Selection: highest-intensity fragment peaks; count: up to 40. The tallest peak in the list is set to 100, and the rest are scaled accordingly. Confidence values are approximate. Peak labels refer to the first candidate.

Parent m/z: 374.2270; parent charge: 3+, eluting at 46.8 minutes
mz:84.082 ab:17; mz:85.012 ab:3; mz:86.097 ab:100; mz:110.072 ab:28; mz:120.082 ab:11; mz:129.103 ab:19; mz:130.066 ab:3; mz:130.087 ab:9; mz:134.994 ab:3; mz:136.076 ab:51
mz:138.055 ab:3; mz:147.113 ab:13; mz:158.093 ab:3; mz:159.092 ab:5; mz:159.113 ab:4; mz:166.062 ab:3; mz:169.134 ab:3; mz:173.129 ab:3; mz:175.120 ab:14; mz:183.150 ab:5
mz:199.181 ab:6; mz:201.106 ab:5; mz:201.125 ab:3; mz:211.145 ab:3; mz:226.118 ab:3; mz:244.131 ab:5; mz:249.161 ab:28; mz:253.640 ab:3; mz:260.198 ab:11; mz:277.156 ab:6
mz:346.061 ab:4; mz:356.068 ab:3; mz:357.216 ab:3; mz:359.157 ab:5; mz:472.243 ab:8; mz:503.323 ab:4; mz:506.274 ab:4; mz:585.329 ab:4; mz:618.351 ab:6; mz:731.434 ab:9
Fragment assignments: 84.082 (immonium K-NH3) | 86.097 (immonium L/I) | 129.103 (y1-H2O) | 130.087 (y1-NH3) | 136.076 (immonium Y) | 147.113 (y1) | 244.131 (internal-DK) | 249.161 (a2) | 260.198 (y2) | 277.156 (b2) | 357.216 (y3-H2O) | 359.157 (internal-DKD) | 472.243 (internal-IDKD) | 503.323 (b4) | 618.351 (b5) | 731.434 (y6)
Call: LYIIDKDLK
Posterior probability: 0.99
Molecular formula: C53H89N11O15
Calculated mass: 1119.6540 Da
Mass error: +4.6 ppm
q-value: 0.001
Observed mass: 1119.659 Da

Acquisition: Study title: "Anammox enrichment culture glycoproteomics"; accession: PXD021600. Species listed for the study: Candidatus Kuenenia stuttgartensis and Candidatus Brocadia sapporoensis. Recorded for this sample: material: enrichment culture biomass. Digestion protease: trypsin. Precursors were fragmented using HCD; instrument: Q Exactive.